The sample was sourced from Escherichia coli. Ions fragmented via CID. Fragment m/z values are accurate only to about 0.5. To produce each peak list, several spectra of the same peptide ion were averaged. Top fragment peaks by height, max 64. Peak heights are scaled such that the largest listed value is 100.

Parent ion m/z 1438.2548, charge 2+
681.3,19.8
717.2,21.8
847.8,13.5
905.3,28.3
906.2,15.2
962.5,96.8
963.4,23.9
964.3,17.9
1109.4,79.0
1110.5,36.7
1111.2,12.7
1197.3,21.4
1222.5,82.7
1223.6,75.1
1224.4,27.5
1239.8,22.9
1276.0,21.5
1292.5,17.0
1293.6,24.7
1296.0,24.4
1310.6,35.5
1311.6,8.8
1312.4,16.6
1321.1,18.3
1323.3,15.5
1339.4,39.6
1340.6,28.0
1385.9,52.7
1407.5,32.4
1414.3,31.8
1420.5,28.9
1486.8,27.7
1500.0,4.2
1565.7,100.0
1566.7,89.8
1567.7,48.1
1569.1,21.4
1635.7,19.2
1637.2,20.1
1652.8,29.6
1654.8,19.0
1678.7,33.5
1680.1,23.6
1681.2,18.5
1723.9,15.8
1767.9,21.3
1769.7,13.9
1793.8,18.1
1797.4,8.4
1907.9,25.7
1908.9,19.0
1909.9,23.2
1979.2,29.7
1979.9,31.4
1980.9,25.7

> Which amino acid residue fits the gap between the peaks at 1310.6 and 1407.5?
The residue matching the gap of 96.9 is proline (P), residue mass 97.1.

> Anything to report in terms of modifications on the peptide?
Nope.

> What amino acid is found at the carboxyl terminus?
R, arginine.

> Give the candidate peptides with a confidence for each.
VVSIGDINVANDLPFVLFGGMNVLESR (firm)

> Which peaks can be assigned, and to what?
717.2,y6
905.3,y8
906.2,y8 13C
962.5,y9
963.4,y9 13C
1109.4,y10
1110.5,y10 13C
1222.5,y11
1223.6,y11 13C
1292.5,b13-H2O
1293.6,b13-NH3
1310.6,b13
1311.6,b13 13C
1339.4,y25++
1407.5,b14
1565.7,y14
1566.7,y14 13C
1635.7,b16-H2O
1678.7,y15
1793.8,y16
1907.9,y17
1908.9,y17 13C

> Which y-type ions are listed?
y6, y8, y9, y10, y11, y14, y15, y16, y17 and y25.

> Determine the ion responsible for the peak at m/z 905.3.
The ion y8 accounts for m/z 905.3: the last 8 residues (GMNVLESR), charge 1+.

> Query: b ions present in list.
b13 and b14.